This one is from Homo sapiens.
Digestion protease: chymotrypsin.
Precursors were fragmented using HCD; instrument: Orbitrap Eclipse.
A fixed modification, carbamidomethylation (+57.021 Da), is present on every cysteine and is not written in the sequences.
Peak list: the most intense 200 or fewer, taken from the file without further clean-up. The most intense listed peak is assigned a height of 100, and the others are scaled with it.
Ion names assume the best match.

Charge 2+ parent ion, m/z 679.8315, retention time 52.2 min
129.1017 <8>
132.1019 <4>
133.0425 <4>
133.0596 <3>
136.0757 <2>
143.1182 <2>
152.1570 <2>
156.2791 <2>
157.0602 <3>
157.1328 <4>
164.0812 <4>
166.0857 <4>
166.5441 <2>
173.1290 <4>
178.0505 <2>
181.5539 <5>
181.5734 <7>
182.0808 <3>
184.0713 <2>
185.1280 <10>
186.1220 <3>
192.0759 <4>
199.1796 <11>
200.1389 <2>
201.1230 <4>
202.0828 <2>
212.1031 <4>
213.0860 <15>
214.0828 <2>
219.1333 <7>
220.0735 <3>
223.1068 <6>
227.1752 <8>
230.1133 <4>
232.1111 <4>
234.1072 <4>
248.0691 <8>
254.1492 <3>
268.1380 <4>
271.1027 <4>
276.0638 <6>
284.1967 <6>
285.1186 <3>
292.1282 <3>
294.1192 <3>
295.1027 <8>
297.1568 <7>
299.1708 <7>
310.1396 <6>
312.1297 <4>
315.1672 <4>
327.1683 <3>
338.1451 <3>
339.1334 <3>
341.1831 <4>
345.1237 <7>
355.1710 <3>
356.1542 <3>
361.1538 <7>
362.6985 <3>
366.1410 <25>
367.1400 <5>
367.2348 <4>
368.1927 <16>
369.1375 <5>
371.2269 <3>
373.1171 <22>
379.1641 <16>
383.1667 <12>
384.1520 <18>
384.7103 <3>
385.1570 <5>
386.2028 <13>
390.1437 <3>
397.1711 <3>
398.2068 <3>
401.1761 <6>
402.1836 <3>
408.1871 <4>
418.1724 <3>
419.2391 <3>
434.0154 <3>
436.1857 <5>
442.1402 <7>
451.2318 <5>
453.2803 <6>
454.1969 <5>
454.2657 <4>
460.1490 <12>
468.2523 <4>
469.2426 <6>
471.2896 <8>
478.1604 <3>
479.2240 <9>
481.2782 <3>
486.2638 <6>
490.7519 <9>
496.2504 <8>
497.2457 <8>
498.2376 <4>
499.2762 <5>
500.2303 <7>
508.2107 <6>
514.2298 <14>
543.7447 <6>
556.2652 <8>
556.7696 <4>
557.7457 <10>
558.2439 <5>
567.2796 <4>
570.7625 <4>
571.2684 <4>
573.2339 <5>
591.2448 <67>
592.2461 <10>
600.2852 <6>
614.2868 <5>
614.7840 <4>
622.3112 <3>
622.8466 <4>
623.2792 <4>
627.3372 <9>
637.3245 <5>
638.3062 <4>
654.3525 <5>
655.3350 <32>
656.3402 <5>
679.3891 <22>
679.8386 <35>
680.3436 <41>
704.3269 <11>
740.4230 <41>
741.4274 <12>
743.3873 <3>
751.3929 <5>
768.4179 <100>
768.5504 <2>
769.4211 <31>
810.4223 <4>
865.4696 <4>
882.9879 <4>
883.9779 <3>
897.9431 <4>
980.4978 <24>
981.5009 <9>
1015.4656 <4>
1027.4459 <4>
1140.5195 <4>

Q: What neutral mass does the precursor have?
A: A neutral mass of 1357.648 Da follows from (m/z − 1.00728) × 2.

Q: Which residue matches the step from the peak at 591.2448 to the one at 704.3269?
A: The step is 113.0821; leucine or isoleucine (L/I) has residue mass 113.0841 and matches it.

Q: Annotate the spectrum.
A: 132.1019 -> y1+, 133.0425 -> immonium C(cam), 201.1230 -> y2-H2O+, 219.1333 -> y2+, 268.1380 -> b2+, 361.1538 -> y3-H2O+, 373.1171 -> internal PDC, 379.1641 -> y3+, 384.7103 -> b6++, 460.1490 -> internal PDCS, 490.7519 -> b8++, 556.2652 -> b4+, 570.7625 -> b9++, 571.2684 -> b9++ M+1, 573.2339 -> y5-H2O+, 591.2448 -> y5+, 592.2461 -> y5+ M+1, 614.2868 -> b10++, 614.7840 -> b10++ M+1, 627.3372 -> a5+, 637.3245 -> b5-H2O+, 638.3062 -> b5-NH3+, 655.3350 -> b5+, 656.3402 -> b5+ M+1, 704.3269 -> y6+, 740.4230 -> a6+, 741.4274 -> a6+ M+1, 751.3929 -> b6-NH3+, 768.4179 -> b6+, 769.4211 -> b6+ M+1, 865.4696 -> b7+, 980.4978 -> b8+, 981.5009 -> b8+ M+1, 1140.5195 -> b9+

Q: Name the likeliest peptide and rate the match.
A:
1. (pyro)-QRCKVIPDCSL (99%)

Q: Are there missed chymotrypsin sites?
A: No.

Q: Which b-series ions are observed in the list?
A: b2, b4, b5, b6, b7, b8, b9 and b10.

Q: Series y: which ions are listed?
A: y1, y2, y3, y5 and y6.